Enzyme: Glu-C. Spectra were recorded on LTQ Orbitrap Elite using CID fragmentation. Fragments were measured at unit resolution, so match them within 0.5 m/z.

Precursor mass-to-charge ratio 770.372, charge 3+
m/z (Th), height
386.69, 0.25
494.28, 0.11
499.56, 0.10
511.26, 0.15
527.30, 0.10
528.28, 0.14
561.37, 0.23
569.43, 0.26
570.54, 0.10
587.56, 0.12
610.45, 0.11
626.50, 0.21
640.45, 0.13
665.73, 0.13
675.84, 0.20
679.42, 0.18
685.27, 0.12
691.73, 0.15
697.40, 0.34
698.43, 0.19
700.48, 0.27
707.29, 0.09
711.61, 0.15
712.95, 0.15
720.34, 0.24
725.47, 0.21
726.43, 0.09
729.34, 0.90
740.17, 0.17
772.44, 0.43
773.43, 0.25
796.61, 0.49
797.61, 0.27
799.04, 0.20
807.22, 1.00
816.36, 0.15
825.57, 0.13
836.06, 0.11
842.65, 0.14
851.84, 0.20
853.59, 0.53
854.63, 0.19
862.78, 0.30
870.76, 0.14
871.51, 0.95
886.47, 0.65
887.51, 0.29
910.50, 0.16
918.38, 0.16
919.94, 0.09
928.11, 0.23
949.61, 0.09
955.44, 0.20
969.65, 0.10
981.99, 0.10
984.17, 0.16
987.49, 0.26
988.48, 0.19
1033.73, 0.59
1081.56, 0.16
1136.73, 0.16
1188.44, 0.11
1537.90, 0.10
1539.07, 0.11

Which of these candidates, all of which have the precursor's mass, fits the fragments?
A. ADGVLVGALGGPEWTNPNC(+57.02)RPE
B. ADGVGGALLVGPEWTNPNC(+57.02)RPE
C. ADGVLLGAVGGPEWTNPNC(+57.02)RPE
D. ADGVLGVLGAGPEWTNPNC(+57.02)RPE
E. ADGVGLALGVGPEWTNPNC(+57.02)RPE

Candidate C: ADGVLLGAVGGPEWTNPNC(+57.02)RPE.

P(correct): 99%
What each peak is: y8^2 494.28, y4 561.37, b6 569.43, b6 iso1 570.54, y9^2 587.56, b7 626.50, b8-H2O 679.42, b8 697.40, b8 iso1 698.43, y11^2 700.48, y6 772.44, y6 iso1 773.43, b9 796.61, b9 iso1 797.61, y14^2 807.22, a10 825.57, y15^2 842.65, b10 853.59, b10 iso1 854.63, y7 886.47, y7 iso1 887.51, b11 910.50, y18^2 984.17, y8 987.49, y8 iso1 988.48, y19^2 1033.73, b21^2 1081.56, b13 1136.73, b16 1537.90, b16 iso1 1539.07